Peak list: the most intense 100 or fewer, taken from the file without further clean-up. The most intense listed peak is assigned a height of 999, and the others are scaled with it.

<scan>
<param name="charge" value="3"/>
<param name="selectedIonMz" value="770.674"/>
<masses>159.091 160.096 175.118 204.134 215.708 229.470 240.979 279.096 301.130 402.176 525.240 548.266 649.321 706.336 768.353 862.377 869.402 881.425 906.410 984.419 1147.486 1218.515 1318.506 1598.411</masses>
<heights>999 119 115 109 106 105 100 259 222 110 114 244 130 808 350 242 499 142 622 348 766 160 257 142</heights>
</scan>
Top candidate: YHTFTAGAGWAYDYGTAQDSK
Confidence: 0.99
Modifications: none; Molecular formula: C105H140N26O34; Theoretical neutral mass: 2309.0025 Da; Explained intensity: 75%; Cleavages seen: 10 of 20; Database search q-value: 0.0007; Protein match: prolyl oligopeptidase (Fjoh_1313, A5FKD2); Protein positions: 581-601; Protein's organism: Flavobacterium johnsoniae; Neutral mass: 2309.000 Da
Peak labels: 159.091 imm(W); 160.096 imm(W) 13C; 279.096 int YD; 301.130 b2; 402.176 b3; 548.266 y5; 649.321 y6; 706.336 y7; 869.402 y8; 906.410 b9; 984.419 y9; 1147.486 y10; 1218.515 y11

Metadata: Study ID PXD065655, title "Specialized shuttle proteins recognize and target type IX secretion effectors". Sampled organism(s): Flavobacterium johnsoniae. Digestion enzyme: trypsin. Acquired on Q Exactive Plus. Processing: isotope clusters collapsed and converted to charge 1; other peaks left as measured.